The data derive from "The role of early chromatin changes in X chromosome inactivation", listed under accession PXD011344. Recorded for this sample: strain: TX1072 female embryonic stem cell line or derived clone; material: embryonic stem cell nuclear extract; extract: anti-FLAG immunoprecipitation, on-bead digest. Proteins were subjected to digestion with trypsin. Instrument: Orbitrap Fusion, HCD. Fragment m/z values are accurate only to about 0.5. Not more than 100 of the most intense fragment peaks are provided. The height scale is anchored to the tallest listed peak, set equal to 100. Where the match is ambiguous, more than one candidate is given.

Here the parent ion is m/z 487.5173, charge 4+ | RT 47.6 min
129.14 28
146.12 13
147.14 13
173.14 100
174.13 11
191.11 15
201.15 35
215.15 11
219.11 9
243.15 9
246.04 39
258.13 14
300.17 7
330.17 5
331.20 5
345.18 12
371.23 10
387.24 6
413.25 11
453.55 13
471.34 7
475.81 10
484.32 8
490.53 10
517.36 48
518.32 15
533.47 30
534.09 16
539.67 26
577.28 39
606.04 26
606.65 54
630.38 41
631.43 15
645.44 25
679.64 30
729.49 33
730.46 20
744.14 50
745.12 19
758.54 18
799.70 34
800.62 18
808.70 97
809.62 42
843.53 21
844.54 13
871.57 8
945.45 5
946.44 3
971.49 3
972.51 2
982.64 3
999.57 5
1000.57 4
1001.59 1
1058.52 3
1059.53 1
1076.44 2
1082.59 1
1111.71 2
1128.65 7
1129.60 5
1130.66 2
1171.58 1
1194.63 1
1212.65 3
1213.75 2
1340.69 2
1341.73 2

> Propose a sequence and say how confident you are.
  MSLEETKEQILKLQEK: confident, 99%

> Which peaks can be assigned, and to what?
129.14 y1-18, 191.11 a2, 201.15 b2-18, 219.11 b2, 258.13 y2-18, 387.24 y3-17, 453.55 y11^3+, 517.36 y4, 518.32 y4 isotope, 539.67 y13^3+, 577.28 y14^3+, 645.44 y5, 679.64 y11^2+, 744.14 y12^2+, 758.54 y6, 799.70 y13-18^2+, 808.70 y13^2+, 871.57 y7, 982.64 y8-17, 999.57 y8, 1000.57 y8 isotope, 1058.52 b9-18, 1076.44 b9, 1128.65 y9, 1129.60 y9 isotope